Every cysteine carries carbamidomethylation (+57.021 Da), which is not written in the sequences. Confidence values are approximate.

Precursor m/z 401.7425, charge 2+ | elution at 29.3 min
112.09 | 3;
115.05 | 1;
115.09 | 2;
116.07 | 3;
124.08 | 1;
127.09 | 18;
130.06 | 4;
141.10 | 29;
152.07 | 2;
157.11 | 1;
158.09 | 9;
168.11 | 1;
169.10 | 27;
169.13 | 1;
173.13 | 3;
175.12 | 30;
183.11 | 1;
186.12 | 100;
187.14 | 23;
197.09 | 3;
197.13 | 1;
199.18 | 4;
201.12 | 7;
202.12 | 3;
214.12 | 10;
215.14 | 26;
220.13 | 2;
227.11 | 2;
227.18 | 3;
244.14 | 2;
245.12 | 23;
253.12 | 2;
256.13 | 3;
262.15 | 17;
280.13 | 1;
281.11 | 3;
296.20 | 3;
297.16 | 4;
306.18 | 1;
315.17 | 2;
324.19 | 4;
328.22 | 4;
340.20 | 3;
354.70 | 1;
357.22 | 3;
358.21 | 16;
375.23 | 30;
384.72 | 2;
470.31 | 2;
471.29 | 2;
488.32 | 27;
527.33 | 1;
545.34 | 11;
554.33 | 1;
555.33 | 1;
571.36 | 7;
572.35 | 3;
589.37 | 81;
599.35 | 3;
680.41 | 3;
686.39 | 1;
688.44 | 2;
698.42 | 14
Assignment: NVTLLSR (99%)
PTMs: none
Elemental formula: C34H63N11O11
Theoretical neutral mass: 801.4709 Da
Share of listed intensity explained: 74%
Neutral mass: 801.470 Da
Order taken from the database: none
Peak identities: y1 +R (175.12), y2 +S (262.15), y3 +L (375.23), y4 +L (488.32), y5 +T (589.37), y6 +V (688.44), b2 +NV (214.12), b3 +T (315.17), y1-18 (157.11), y1-17 (158.09), y2-18 (244.14), y2-17 (245.12), y3-18 (357.22), y3-17 (358.21), y4-18 (470.31), y4-17 (471.29), y5-18 (571.36), b2-17 (197.09), b3-18 (297.16), a2 (186.12), int(VT-28) (173.13), int(VT-18) (183.11), int(TL-28) (187.14), int(TL-18) (197.13), int(LL-28) (199.18), int(VT) (201.12), int(TL) (215.14), int(LL) (227.18), int(TLL) (328.22), R-17 immonium (112.09)

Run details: Recorded for this sample: run type: standard. The fragmentation method was HCD. The peptides are synthetic standards.